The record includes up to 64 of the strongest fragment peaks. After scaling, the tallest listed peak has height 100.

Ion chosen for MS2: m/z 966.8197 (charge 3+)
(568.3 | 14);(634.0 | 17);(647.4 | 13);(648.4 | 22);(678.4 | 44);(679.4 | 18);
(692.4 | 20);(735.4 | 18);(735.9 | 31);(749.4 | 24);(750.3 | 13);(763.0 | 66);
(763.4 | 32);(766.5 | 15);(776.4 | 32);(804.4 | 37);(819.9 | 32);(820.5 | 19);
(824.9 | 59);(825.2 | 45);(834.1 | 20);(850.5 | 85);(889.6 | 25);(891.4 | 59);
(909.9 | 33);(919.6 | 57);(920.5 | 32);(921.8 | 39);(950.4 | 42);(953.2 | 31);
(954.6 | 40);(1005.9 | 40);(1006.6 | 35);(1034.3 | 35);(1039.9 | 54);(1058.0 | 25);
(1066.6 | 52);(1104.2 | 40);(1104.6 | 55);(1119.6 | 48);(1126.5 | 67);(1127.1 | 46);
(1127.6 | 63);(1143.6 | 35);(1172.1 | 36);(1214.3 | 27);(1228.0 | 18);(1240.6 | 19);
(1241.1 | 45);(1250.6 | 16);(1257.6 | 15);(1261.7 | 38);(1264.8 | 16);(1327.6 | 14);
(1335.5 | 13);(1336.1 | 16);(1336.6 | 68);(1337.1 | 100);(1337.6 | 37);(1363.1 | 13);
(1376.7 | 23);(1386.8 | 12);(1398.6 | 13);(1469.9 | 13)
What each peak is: y7 = 804.4 | y8 +D = 919.6 | y13 = 1469.9 | y13++ = 735.4 | y17++ = 950.4 | y24++ = 1264.8 | b17++ = 820.5 | b26++ = 1327.6 | y8 13C = 920.5
Best candidate: TAPTADPGMASTQSLPLINLDPAFWGAR
Match confidence: low, 60%
Precursor neutral mass: 2897.437 Da

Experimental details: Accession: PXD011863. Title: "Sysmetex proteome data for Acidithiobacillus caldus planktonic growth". Sample from Acidithiobacillus caldus. Conditions of this sample: material: planktonic cells. Proteins were cut into peptides with trypsin. Spectra were acquired on LTQ Orbitrap Elite. Fragments were measured at unit resolution, so match them within 0.5 m/z.